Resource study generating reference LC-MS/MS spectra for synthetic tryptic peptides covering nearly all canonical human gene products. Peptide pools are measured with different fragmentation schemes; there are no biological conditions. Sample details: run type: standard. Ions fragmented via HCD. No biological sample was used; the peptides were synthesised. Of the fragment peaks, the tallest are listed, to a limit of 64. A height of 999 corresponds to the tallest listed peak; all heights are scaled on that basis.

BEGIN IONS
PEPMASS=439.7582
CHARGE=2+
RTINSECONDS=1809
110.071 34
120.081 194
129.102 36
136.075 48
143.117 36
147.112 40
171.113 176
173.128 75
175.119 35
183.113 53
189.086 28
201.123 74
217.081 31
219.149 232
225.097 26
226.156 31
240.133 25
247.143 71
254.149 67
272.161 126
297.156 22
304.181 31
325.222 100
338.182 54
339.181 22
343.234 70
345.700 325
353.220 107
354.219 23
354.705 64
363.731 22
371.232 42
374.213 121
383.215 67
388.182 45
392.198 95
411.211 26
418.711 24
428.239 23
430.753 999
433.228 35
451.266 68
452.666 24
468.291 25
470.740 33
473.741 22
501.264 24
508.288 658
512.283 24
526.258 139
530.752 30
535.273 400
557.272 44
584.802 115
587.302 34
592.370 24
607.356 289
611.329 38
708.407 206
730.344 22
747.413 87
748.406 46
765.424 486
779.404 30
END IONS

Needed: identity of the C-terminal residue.
Residue: arginine (R).

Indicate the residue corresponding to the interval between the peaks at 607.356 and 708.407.
The distance between the peaks is 101.051, which fits the residue mass of threonine (T), 101.048.

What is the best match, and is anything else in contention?
* IGTVGLYR - firm

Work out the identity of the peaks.
precursor-18^2 = 430.753, y4 = 508.288, y7 = 765.424, y6-18^2 = 345.700, y5 = 607.356, y6 = 708.407, b2 = 171.113, b3 = 272.161, y7-18^2 = 374.213, b4-18 = 353.220, y7-18 = 747.413, internal-TV-28 = 173.128, internal-TV = 201.123, a4 = 343.234, y3 = 451.266, y7^2 = 383.215, b3-18 = 254.149, y6^2 = 354.705, y2 = 338.182, internal-TV-18 = 183.113, immonium Y = 136.075, y7-17 = 748.406, b4 = 371.232, a2 = 143.117, y1 = 175.119, y5^2 = 304.181

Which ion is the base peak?
m/z 430.753 is labelled precursor-18^2, which refers to the whole peptide after loss of water.